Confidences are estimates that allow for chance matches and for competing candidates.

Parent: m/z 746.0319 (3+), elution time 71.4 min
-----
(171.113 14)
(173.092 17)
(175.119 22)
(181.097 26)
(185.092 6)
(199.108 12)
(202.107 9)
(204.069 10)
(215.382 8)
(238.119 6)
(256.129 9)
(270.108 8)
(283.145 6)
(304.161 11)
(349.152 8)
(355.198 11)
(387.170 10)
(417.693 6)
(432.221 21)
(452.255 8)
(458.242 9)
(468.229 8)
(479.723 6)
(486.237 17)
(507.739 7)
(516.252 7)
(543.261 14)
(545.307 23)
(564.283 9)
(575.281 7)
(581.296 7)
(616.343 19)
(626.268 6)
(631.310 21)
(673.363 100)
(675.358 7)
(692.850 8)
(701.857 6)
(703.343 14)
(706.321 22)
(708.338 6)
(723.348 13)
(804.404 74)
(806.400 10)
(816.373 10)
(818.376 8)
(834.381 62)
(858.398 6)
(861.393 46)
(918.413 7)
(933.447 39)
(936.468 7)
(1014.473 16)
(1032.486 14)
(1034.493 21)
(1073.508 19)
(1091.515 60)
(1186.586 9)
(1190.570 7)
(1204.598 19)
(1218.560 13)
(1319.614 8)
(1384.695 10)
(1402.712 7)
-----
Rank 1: MPSAVGYQPTLGTEMGALQER - 0.99
Elemental formula: C95H154N26O32S2
Theoretical neutral mass: 2235.0664 Da
Precursor mass error: +3.3 ppm
Matched intensity: 72%
Cleavages seen: 16 of 20
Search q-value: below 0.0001
Species: Ectocarpus siliculosus
Observed mass: 2235.074 Da
Order taken from the database: M1-A4, P9-T10
Interpreted peaks:
- 171.113: int. AV
- 175.119: y1+
- 181.097: int. PT-H2O
- 185.092: int. PS
- 199.108: int. PT
- 238.119: int. PSA-H2O
- 256.129: int. PSA
- 304.161: y2+
- 349.152: int. GYQ
- 355.198: int. PSAV
- 387.170: b4+
- 432.221: y3+
- 458.242: a5+
- 468.229: b5-H2O+
- 486.237: b5+
- 543.261: b6+
- 545.307: y4+
- 575.281: int. PSAVGY
- 616.343: y5+
- 673.363: y6+
- 692.850: y13-H2O++
- 701.857: y13++
- 706.321: b7+
- 804.404: y7+
- 816.373: b8-H2O+
- 834.381: b8+
- 933.447: y8+
- 1014.473: b10-H2O+
- 1032.486: b10+
- 1034.493: y9+
- 1073.508: y10-H2O+
- 1091.515: y10+
- 1186.586: y11-H2O+
- 1204.598: y11+
- 1384.695: y13-H2O+
- 1402.712: y13+

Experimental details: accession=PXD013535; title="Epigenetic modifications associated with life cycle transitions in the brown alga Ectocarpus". The biological source of the sample is Ectocarpus siliculosus. Sample details: strain: Ec32; material: histones from isolated nuclei; extract: acid-extracted histones, SDS-PAGE gel band, protease digest. Proteins were cut into peptides with trypsin. The mass spectrometer used was Q Exactive HF-X, with HCD as the fragmentation method.